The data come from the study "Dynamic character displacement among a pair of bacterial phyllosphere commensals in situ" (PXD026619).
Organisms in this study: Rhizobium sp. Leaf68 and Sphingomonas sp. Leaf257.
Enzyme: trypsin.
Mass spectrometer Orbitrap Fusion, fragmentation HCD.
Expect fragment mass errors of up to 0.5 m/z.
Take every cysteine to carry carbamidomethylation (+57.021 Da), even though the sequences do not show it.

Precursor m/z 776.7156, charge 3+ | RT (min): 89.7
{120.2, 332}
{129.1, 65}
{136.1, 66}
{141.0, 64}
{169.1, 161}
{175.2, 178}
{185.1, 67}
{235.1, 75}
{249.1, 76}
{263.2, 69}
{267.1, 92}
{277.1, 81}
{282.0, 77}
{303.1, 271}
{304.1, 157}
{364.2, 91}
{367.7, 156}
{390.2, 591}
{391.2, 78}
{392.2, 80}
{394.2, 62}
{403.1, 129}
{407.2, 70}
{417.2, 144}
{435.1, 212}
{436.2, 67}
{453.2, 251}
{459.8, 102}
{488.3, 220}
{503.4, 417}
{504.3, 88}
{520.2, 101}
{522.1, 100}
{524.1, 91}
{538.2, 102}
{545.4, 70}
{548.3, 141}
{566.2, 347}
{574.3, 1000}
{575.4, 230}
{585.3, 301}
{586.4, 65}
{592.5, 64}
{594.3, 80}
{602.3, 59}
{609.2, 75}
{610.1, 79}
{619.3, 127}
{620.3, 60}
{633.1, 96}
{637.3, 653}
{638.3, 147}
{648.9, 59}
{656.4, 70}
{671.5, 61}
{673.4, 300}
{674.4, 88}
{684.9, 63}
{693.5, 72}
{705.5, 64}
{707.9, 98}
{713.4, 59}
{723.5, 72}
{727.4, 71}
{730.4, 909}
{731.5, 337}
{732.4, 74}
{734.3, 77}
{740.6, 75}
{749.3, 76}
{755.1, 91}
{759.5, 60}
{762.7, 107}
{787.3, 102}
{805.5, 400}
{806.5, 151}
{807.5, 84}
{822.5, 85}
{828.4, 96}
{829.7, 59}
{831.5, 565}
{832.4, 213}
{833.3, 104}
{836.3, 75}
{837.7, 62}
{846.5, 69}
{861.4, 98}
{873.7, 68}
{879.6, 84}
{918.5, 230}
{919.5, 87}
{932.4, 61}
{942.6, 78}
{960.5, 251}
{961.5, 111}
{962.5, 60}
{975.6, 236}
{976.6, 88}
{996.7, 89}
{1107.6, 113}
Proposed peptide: EHDAIAPALGMDFETGVALSGAR
ID confidence: confident
Precursor error: +1.4 ppm
Cleavages seen: 18 of 22
Source protein: Serine--tRNA ligase (serS, A0ABU5LPI1)
Neutral mass: 2327.125 Da
Matched peaks:
120.2: immonium F
175.2: y1
249.1: b2-H2O
267.1: b2
303.1: y3
367.7: b7++
390.2: y4
391.2: y4 isotope
403.1: b8++
435.1: b4-H2O
436.2: b4-H2O isotope
453.2: b4
459.8: b9++
488.3: b10++
503.4: y5
504.3: y5 isotope
538.2: a5
548.3: b5-H2O
566.2: b5
574.3: y6
575.4: y6 isotope
619.3: b6-H2O
620.3: b6-H2O isotope
637.3: b6
638.3: b6 isotope
656.4: y7-NH3
673.4: y7
674.4: y7 isotope
684.9: b13++
713.4: y8-NH3
730.4: y8
731.5: y8 isotope
734.3: b7
749.3: b14++
762.7: y15++
805.5: b8
806.5: b8 isotope
828.4: b16++
831.5: y9
832.4: y9 isotope
846.5: y17++
918.5: b9
919.5: b9 isotope
960.5: y10
961.5: y10 isotope
975.6: b10
976.6: b10 isotope
1107.6: y11